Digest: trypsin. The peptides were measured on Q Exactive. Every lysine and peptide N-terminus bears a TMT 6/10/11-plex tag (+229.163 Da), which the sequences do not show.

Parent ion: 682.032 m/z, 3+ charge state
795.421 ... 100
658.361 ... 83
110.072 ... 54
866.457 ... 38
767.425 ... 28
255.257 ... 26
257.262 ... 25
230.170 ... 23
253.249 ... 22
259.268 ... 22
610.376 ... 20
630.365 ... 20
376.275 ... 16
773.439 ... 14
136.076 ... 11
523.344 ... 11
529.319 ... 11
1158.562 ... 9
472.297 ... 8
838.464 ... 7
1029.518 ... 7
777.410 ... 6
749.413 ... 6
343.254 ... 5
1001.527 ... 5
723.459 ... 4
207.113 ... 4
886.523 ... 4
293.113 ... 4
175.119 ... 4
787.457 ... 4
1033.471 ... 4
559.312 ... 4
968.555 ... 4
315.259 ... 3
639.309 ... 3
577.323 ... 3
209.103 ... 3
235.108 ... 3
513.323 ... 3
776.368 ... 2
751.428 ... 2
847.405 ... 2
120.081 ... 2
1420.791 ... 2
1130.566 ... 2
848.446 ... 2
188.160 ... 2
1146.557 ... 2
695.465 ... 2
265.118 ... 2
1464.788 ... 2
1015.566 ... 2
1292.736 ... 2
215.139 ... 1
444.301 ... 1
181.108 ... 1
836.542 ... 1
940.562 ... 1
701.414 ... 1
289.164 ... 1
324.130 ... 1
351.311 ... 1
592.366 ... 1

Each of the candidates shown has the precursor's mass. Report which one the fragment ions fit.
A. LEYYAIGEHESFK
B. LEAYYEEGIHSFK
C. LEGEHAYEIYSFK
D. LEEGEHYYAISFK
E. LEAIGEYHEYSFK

(C)
b and y ions matched to peaks: 5 for A, 5 for B, 14 for C, 7 for D and 6 for E.

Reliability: 99%
Peaks accounted for: 110.072 [immonium H]; 120.081 [immonium F]; 136.076 [immonium Y]; 181.108 [int(HA-CO)]; 207.113 [int(AY-CO)]; 209.103 [int(HA)]; 230.170 [whole tag]; 235.108 [int(AY)]; 265.118 [int(YE-CO)]; 293.113 [int(YE)]; 315.259 [a1+]; 324.130 [int(GEH)]; 343.254 [b1+]; 376.275 [y1+]; 444.301 [a2+]; 472.297 [b2+]; 523.344 [y2+]; 529.319 [b3+]; 592.366 [y3-H2O+]; 610.376 [y3+]; 630.365 [a4+]; 658.361 [b4+]; 767.425 [a5+]; 773.439 [y4+]; 777.410 [b5-H2O+]; 795.421 [b5+]; 838.464 [a6+]; 848.446 [b6-H2O+]; 866.457 [b6+]; 886.523 [y5+]; 1001.527 [a7+]; 1015.566 [y6+]; 1029.518 [b7+]; 1130.566 [a8+]; 1158.562 [b8+]